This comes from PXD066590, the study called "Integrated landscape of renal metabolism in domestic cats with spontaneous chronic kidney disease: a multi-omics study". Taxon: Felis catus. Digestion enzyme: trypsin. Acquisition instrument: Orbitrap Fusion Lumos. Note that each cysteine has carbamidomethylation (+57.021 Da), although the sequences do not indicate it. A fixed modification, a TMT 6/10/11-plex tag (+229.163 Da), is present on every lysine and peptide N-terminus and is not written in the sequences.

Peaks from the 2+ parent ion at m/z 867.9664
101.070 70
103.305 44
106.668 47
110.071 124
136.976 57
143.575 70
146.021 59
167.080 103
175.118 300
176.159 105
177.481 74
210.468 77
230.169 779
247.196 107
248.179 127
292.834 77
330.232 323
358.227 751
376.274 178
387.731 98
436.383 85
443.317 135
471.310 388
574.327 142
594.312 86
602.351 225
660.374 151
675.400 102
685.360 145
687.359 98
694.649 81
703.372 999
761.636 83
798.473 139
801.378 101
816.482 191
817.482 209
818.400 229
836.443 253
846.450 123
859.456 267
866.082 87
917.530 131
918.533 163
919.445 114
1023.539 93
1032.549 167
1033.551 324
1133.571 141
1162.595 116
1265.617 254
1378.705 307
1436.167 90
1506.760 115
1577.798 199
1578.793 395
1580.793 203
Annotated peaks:
  175.12 y1 +R
  574.33 y5
  703.37 y6 +E
  818.40 y7 +N(deam)
  919.45 y8 +T
  1133.57 y10 +TL
  358.23 b1 +Q
  471.31 b2 +L
  602.35 b3 +M
  816.48 b5 +TL
  917.53 b6 +T
  1032.55 b7 +N(deam)
  685.36 y6-H2O
  801.38 y7-NH3
  798.47 b5-H2O
  330.23 a1
  443.32 a2
  859.46 precursor-NH3(2+)
  101.07 immonium Q
  230.17 intact tag
Top candidate: QLMTLTN(deam)ELSQAR (99%)
Mods: deamidation on N7 | Molecular formula: C70[13C]4H128N19[15N]O25S | Monoisotopic mass: 1733.9185 Da | Precursor error: -0.1 ppm | Share of listed intensity explained: 54% | Backbone bonds with an ion: 8 of 12 | Source protein: FERM domain-containing protein (EZR, A0ABI7YBG6) | Protein's organism: Felis catus | Precursor neutral mass: 1733.918 Da